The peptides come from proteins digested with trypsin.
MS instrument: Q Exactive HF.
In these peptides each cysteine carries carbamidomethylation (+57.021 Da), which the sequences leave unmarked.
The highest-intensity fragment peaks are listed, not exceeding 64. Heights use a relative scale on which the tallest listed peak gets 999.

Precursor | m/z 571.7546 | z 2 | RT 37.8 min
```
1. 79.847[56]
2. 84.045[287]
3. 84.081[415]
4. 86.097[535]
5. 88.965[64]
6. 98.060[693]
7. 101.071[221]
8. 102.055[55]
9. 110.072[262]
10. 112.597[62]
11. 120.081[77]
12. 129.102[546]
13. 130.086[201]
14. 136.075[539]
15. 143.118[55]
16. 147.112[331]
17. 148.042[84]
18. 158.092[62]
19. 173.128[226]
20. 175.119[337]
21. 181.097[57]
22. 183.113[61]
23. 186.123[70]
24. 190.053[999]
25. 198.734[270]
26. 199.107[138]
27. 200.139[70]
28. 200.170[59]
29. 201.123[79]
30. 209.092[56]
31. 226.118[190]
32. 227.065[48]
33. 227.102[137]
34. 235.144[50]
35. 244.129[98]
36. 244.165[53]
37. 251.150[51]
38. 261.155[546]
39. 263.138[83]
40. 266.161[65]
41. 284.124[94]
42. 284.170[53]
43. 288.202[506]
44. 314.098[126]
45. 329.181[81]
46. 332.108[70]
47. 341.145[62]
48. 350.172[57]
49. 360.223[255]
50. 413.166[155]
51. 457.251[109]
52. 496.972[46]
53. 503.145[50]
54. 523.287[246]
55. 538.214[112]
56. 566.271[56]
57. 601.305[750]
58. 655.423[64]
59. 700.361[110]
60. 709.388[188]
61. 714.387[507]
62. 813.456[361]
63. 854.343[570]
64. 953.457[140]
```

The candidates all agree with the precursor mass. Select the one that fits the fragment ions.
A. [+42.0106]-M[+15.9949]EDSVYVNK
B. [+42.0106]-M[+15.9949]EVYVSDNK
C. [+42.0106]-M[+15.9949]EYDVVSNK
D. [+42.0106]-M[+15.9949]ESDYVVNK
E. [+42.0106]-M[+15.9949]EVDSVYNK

Candidate A: [+42.0106]-M[+15.9949]EDSVYVNK. Count the b and y ions that match: 7 for A, 4 for B, 4 for C, 5 for D and 5 for E.

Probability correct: 0.99
Fragment assignments: 84.045 Imm-E-H2O, 84.081 Imm-K-NH3, 102.055 Imm-E, 129.102 y1-H2O, 130.086 y1-NH3, 136.075 Imm-Y, 147.112 y1, 190.053 b1, 244.129 y2-NH3, 261.155 y2, 314.098 EDS-H2O internal, 332.108 EDS internal, 350.172 SVY internal, 360.223 y3, 503.145 b4-H2O, 523.287 y4, 709.388 y6, 953.457 y8